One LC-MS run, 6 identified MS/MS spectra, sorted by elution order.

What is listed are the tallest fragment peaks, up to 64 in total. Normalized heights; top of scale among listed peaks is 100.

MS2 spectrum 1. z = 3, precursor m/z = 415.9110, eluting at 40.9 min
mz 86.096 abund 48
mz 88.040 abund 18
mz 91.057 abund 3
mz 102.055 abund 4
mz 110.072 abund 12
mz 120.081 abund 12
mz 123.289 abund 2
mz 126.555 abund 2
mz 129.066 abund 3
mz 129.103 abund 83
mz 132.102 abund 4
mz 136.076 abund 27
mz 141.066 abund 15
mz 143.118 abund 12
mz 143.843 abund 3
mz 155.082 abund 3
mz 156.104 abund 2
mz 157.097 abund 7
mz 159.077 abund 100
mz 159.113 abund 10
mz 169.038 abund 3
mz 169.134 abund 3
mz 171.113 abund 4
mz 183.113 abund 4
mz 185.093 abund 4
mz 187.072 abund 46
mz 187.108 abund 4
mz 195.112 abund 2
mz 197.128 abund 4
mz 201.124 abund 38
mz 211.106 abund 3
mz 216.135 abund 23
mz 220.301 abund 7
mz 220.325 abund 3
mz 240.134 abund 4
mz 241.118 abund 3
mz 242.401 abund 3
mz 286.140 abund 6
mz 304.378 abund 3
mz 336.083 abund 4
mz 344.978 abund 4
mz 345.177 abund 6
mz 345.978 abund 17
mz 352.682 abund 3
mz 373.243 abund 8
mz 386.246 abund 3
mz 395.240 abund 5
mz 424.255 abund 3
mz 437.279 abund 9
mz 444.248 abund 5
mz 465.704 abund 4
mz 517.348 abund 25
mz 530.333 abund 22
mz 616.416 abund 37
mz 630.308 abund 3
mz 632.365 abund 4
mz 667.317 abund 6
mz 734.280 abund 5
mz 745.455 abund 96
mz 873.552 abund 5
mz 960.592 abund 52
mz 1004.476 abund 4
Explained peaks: y1 +L 132.102 | y4 +TRK 517.348 | y5 +V 616.416 | y6 +E 745.455 | y7 +K 873.552 | y7^2 437.279 | y8 +S 960.592 | y9^2 +V 530.333 | b2 +DA 187.072 | b3 +V 286.140 | b6 +SKE 630.308 | a1 88.040 | a2 159.077 | int AV-CO 143.118 | int VS-CO 159.113 | int AV 171.113 | int VT-H2O 183.113 | int VS 187.108 | int VT 201.124 | int SK 216.135 | int SKE 345.177 | int VSKE 444.248 | Imm-L/I 86.096 | Imm-E 102.055
Likeliest peptide: DAVSKEVTRKL
Probability: 99%
Not ruled out: n/a

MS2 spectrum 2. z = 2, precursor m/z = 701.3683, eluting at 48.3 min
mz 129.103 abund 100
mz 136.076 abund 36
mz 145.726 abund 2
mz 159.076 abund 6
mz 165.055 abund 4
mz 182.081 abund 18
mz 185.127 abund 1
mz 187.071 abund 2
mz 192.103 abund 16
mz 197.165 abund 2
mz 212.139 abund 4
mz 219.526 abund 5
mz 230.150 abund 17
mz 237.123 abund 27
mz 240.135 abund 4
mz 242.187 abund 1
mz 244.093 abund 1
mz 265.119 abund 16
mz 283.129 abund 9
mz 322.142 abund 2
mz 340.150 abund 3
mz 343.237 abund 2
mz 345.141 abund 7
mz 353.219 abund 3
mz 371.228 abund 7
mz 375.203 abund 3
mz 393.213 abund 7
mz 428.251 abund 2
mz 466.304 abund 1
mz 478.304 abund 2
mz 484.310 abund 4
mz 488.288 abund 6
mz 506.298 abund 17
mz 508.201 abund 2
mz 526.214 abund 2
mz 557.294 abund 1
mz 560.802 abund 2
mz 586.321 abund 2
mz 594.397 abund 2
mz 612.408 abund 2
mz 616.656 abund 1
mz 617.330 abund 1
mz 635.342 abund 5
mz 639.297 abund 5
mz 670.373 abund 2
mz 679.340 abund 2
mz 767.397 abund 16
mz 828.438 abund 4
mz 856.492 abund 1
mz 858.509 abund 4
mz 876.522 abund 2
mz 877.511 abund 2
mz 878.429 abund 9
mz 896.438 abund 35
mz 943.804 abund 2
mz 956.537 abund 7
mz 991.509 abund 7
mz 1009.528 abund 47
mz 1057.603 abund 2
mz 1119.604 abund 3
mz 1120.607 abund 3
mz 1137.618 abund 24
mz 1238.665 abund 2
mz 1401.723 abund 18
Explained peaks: y1 +Y 182.081 | y2 +T 283.129 | y3 +G 340.150 | y5 +GE 526.214 | y6 +I 639.297 | y7 +K 767.397 | y8 +E 896.438 | y9 +I 1009.528 | y10 +K 1137.618 | y11 +T 1238.665 | b2 +YT 265.119 | b3 +K 393.213 | b4 +I 506.298 | b5 +E 635.342 | b7 +KI 876.522 | b10 +GEG 1119.604 | y3-H2O 322.142 | y5-H2O 508.201 | y8-H2O 878.429 | y9-H2O 991.509 | y10-NH3^2 560.802 | b3-H2O 375.203 | b4-H2O 488.288 | b5-H2O 617.330 | b7-H2O 858.509 | a2 237.123 | a4 478.304 | precursor 1401.723 | int GT 159.076 | int GE 187.071 | int TK-H2O 212.139 | int TK 230.150 | int KI 242.187 | int GEG 244.093 | int TKI 343.237 | int GEGT 345.141 | int KIE-H2O 353.219 | int KIE 371.228 | int EKIG 428.251 | int IEKI 484.310 | Imm-Y 136.076 | b10 13C 1120.607
Likeliest peptide: YTKIEKIGEGTY
Probability: 99%
Not ruled out: n/a

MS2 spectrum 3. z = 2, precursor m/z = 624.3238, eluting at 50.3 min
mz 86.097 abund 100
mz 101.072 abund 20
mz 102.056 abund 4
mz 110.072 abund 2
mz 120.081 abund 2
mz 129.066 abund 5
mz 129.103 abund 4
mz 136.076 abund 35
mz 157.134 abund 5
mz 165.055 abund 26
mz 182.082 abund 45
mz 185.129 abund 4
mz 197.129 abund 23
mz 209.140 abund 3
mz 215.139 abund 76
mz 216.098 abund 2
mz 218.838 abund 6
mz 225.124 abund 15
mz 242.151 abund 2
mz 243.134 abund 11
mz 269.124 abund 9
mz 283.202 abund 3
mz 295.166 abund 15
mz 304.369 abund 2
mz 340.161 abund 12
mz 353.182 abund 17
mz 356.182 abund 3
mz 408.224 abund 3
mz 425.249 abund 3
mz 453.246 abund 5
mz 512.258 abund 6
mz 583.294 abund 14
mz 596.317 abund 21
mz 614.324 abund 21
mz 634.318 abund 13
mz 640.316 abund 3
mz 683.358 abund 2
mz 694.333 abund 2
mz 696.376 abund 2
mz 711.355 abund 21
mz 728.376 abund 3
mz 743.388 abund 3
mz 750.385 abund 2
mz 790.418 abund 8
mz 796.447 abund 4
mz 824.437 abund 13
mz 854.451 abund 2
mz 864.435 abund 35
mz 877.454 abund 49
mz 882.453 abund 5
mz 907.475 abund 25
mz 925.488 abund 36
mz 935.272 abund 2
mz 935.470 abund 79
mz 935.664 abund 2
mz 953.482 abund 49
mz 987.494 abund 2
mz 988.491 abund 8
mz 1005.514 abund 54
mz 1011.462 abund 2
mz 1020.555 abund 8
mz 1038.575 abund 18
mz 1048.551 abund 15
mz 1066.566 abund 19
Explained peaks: y1 +Y 182.082 | y2 +L 295.166 | y6 634.318 | y7 +R 790.418 | y8 +S 877.454 | y9 +Q 1005.514 | b2 +EI 243.134 | b5 +QSR 614.324 | b9 953.482 | b10 +L 1066.566 | y9-H2O 987.494 | y9-NH3 988.491 | b2-H2O 225.124 | b3-H2O 353.182 | b5-H2O 596.317 | b7-H2O 750.385 | b8-H2O 864.435 | b9-H2O 935.470 | b10-H2O 1048.551 | a1 102.056 | a2 215.139 | a9 925.488 | a10 1038.575 | int AL-CO 157.134 | int AL 185.129 | int QS 216.098 | int IQ 242.151 | int PGN 269.124 | int PGNA 340.161 | int PGNAL 453.246 | Imm-L/I 86.097 | Imm-Q 101.072 | Imm-Y 136.076
Likeliest peptide: EIQSRPGNALY
Probability: 99%
Not ruled out: n/a

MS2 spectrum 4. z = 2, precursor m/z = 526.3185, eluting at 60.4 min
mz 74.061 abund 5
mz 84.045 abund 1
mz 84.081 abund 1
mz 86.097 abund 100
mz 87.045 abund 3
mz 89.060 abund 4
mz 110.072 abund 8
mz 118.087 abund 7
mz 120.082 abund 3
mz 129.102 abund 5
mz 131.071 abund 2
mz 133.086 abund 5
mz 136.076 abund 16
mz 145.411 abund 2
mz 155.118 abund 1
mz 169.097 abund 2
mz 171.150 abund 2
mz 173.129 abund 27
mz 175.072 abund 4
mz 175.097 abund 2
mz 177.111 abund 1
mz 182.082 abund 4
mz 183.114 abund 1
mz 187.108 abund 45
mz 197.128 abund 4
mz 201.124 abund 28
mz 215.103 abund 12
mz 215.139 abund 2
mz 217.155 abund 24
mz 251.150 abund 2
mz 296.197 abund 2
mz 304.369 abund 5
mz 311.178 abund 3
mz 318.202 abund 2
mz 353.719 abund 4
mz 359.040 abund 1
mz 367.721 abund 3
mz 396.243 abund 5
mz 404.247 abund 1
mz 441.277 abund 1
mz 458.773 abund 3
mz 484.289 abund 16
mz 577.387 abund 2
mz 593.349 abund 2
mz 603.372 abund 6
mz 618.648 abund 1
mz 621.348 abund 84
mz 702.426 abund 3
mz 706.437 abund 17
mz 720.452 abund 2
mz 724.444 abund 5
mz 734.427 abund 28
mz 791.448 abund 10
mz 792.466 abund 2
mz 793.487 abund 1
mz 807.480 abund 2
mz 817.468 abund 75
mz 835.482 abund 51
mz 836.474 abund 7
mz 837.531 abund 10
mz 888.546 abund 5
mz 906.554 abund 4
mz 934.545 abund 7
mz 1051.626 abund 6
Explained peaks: y1 +V 118.087 | y2 +V 217.155 | y3 +T 318.202 | y6 +RHI 724.444 | y7 +I 837.531 | b2 +DV 215.103 | b4 +IR 484.289 | b5 +H 621.348 | b5^2 311.178 | b6 +I 734.427 | b6^2 367.721 | b7 +T 835.482 | b8 +V 934.545 | y6-H2O 706.437 | y6-H2O^2 353.719 | b7-H2O 817.468 | b8-H2O^2 458.773 | a2 187.108 | a5 593.349 | a7 807.480 | a8 906.554 | precursor 1051.626 | int TV-CO 173.129 | int TV-H2O 183.114 | int IT-H2O 197.128 | int TV 201.124 | int IT 215.139 | int HI 251.150 | Imm-T 74.061 | Imm-L/I 86.097 | Imm-H 110.072
Likeliest peptide: DVIRHITVV
Probability: 99%
Not ruled out: n/a

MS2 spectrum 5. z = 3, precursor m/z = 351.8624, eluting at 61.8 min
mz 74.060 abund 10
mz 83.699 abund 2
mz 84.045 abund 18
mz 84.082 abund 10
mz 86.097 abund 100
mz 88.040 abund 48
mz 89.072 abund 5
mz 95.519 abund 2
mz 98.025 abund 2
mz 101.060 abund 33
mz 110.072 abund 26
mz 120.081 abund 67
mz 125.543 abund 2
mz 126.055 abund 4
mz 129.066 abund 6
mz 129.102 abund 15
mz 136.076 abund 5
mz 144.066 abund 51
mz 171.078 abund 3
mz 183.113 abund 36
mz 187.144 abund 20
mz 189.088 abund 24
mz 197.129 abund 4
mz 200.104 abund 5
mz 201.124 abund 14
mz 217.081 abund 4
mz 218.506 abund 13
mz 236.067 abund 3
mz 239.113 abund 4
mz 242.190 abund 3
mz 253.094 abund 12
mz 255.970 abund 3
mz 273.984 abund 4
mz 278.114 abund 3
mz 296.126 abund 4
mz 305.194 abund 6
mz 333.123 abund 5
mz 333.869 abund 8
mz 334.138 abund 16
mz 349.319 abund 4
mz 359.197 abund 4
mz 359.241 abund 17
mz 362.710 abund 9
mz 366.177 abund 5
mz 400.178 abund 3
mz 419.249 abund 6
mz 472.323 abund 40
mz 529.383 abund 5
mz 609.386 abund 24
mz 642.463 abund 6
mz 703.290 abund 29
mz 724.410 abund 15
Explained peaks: y3 +RAL 359.241 | y4 +I 472.323 | y5 +H 609.386 | y5^2 305.194 | y6 +D 724.410 | y6^2 362.710 | y7^2 +L 419.249 | b2 +DT 217.081 | a1 88.040 | a2 189.088 | int DH 253.094 | int LDH 366.177 | Imm-T 74.060 | Imm-L/I 86.097 | Imm-H 110.072
Likeliest peptide: DTLDHIRAL
Probability: 99%
Not ruled out: n/a

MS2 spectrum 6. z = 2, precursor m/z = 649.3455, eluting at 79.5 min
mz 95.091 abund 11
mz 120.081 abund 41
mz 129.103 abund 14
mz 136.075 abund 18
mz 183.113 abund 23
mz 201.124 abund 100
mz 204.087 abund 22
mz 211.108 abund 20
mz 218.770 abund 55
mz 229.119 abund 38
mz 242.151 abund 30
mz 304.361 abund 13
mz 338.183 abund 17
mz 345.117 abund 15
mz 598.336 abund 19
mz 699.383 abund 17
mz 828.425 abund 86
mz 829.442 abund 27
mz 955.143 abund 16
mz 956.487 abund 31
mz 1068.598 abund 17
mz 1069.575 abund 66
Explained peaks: y2 +RY 338.183 | y4 +FI 598.336 | y5 +T 699.383 | y6 +E 828.425 | y7 +Q 956.487 | y8 +L 1069.575 | b2 +EV 229.119 | b2-H2O 211.108 | a2 201.124 | int LQ 242.151 | Imm-F 120.081 | Imm-Y 136.075
Likeliest peptide: EVLQETFIRY
Probability: 99%
Not ruled out: n/a

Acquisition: This one is from Homo sapiens. Sample details: extract: MHC class I immunoprecipitated peptides. Take into account that no protease digestion was applied to these peptides. Acquired on orbitrap.